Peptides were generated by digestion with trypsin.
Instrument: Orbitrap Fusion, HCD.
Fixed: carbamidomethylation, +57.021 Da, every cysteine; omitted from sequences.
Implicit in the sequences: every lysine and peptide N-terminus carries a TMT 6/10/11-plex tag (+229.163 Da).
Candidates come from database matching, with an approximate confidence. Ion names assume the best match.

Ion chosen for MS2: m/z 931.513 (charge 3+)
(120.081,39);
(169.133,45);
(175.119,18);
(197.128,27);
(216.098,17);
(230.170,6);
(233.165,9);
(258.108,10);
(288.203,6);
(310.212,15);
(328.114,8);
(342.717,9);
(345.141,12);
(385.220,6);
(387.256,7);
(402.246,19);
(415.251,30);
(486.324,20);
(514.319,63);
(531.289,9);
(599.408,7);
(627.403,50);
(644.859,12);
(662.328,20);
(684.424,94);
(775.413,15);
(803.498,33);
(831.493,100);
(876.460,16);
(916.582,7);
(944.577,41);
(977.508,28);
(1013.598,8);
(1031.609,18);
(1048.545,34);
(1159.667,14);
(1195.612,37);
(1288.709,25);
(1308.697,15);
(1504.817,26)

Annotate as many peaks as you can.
{"y1 +R": 175.119, "y2 +I": 288.203, "y3 +N": 402.246, "y4 +E": 531.289, "y5 +M": 662.328, "y6 +I": 775.413, "y7 +T": 876.460, "y8 +T": 977.508, "y9 +A": 1048.545, "y10 +F": 1195.612, "y11 +L": 1308.697, "y13 +PV": 1504.817, "b2 +GQ": 415.251, "b3 +V": 514.319, "b4 +I": 627.403, "b5 +G": 684.424, "b6 +F": 831.493, "b7 +I": 944.577, "b8 +S": 1031.609, "b9 +Q": 1159.667, "b10 +E": 1288.709, "y3-NH3": 385.220, "b8-H2O": 1013.598, "a2": 387.256, "a3": 486.324, "a4": 599.408, "a6": 803.498, "a7": 916.582, "internal-PV-CO": 169.133, "internal-PV": 197.128, "internal-SQ": 216.098, "internal-QE": 258.108, "internal-PVL": 310.212, "internal-SQE": 345.141, "imm(F)": 120.081, "intact tag": 230.170}

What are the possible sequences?
- GQVIGFISQEPVLFATTIMENIR (firm, 99%)

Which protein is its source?
Mitochondrial potassium channel ATP-binding subunit (Abcb8, Q5RKI8), residues 530 to 552.

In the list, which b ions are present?
b2, b3, b4, b5, b6, b7, b8, b9 and b10.